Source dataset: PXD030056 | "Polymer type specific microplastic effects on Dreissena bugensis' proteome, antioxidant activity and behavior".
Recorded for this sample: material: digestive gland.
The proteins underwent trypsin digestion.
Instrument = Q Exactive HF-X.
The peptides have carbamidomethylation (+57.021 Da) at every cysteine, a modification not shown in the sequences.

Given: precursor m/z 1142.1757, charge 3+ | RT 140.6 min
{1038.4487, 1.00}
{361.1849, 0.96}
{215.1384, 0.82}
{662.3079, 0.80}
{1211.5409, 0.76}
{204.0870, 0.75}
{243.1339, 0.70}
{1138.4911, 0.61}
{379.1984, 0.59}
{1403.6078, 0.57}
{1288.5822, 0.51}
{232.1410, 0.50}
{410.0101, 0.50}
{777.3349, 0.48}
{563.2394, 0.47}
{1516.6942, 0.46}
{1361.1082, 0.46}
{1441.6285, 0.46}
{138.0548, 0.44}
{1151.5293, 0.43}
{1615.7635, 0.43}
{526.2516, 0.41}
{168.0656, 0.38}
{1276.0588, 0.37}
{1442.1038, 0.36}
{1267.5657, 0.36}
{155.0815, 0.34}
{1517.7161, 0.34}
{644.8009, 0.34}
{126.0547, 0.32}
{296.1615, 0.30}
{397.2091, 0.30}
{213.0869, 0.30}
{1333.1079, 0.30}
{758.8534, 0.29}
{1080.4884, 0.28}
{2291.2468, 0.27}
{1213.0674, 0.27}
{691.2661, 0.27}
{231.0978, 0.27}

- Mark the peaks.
  232.1410,y2
361.1849,y3
563.2394,y5
662.3079,y6
777.3349,y7
1038.4487,y9
1151.5293,y10
1288.5822,y11
644.8009,y11^2
1403.6078,y12
1516.6942,y13
758.8534,y13^2
1615.7635,y14
1080.4884,y19^2
1211.5409,y21^2
1276.0588,y22^2
1361.1082,y24^2
243.1339,b2
1267.5657,y22-17^2
296.1615,b3-18
397.2091,b4-18
526.2516,b5-18
215.1384,a2
213.0869,internal TE-18
231.0978,internal TE

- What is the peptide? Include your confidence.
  {"ELATECGLEFDEENTAVIDHLNFDVSDEGR": "firm, 99%"}

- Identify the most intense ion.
  Ion y9 is the peak at m/z 1038.4487: the last 9 residues (NFDVSDEGR), charge 1+.

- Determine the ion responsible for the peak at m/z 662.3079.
  m/z 662.3079 represents y6, namely the last 6 residues (VSDEGR), charge 1+.